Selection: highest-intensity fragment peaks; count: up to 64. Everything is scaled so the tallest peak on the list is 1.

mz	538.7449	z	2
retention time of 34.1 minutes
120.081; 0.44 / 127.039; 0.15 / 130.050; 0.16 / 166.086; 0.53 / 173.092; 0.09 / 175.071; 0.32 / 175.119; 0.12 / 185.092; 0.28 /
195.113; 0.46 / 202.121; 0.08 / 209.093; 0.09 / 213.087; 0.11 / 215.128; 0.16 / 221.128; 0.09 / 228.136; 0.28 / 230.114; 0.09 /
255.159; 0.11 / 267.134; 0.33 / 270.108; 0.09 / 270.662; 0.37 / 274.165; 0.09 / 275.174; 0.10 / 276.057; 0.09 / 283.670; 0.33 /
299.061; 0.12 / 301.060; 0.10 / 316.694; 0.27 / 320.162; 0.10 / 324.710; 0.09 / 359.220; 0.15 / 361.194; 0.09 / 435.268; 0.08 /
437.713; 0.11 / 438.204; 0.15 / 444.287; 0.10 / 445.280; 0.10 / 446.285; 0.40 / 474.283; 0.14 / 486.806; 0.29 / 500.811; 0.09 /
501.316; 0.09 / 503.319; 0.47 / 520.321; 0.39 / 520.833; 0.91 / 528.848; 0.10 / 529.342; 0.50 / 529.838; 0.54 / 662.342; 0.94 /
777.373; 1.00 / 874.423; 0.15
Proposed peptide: DSPDGMIWR
Probability: 99%
Elemental formula: C46H69N13O15S | Monoisotopic mass: 1075.4757 Da | Bond coverage: 6 of 8 | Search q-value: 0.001 | Measured neutral mass: 1075.475 Da | Cleavage: one end was not made by the enzyme | Stretches of unproven order: D1-S2, G5-M6
Peak annotations: a2 = 175.07, y1 = 175.12, PDG internal = 270.11, y2 = 361.19, y7(2+) = 437.71, y3 = 474.28, y5 = 662.34, y6 = 777.37, y7 = 874.42

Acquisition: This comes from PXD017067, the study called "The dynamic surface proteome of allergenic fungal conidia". Recorded for this sample: material: resting conidia. The protease here was trypsin. Instrument | Q Exactive.